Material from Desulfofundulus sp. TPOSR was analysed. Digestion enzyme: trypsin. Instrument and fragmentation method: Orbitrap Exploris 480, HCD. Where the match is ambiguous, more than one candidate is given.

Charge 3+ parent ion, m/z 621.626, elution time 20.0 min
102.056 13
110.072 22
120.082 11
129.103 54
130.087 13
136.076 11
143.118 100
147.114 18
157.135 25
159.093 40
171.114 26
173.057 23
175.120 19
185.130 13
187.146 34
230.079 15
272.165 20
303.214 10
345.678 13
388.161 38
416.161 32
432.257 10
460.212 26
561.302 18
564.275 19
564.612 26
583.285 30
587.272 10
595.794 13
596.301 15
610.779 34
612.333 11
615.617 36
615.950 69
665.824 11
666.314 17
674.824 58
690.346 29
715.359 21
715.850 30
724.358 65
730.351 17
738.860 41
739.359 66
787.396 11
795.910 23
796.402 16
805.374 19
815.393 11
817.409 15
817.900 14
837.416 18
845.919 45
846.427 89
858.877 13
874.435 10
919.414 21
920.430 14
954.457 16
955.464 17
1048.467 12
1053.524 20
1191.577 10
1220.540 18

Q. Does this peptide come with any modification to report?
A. Yes - deamidation on N1.

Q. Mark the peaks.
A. 147.114 (y1 +K) | 432.257 (y3 +RE) | 561.302 (y4 +E) | 690.346 (y5 +E) | 345.678 (y5²⁺) | 805.374 (y6 +D) | 919.414 (y7 +N) | 460.212 (y7²⁺) | 1048.467 (y8 +E) | 1220.540 (y10 +TA) | 610.779 (y10²⁺) | 674.824 (y11²⁺ +K) | 724.358 (y12²⁺ +V) | 817.409 (y13²⁺ +W) | 845.919 (y14²⁺ +G) | 564.275 (y14³⁺) | 874.435 (y15²⁺ +G) | 583.285 (y15³⁺) | 173.057 (b2 +N(deam)G) | 230.079 (b3 +G) | 416.161 (b4 +W) | 815.393 (b8) | 587.272 (b11²⁺ +END) | 858.877 (b15²⁺) | 129.103 (y1-H2O) | 130.087 (y1-NH3) | 665.824 (y11-H2O²⁺) | 666.314 (y11-NH3²⁺) | 715.359 (y12-H2O²⁺) | 715.850 (y12-NH3²⁺) | 615.617 (prec-H2O³⁺) | 615.950 (prec-NH3³⁺) | 102.056 (immonium E) | 159.093 (immonium W) | 564.612 (y14³⁺ 13C) | 846.427 (y14²⁺ 13C)

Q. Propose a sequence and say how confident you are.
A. N(deam)GGWVKTAENDEEREK
Probability correct: 98%